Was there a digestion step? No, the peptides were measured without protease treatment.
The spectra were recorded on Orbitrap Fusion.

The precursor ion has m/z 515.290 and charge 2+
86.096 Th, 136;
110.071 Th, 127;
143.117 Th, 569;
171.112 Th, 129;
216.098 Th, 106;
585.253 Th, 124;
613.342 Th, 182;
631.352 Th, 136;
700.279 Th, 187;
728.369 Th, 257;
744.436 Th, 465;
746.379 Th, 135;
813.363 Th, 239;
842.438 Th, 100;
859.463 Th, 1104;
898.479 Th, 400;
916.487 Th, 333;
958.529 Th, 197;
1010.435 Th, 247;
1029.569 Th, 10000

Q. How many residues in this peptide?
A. 9 residues in total.

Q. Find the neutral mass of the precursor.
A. 1028.565 Da, obtained as 2 × (m/z − 1.00728).

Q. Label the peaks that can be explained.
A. immonium L/I 86.096, a2 143.117, b2 171.112, y6 744.436, y7-NH3 842.438, y7 859.463, b8 898.479, y8 958.529, p 1029.569

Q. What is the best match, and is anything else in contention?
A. AVDKRVNDL
Match probability: 0.99

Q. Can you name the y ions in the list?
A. y6, y7 and y8.

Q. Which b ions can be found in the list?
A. b2 and b8.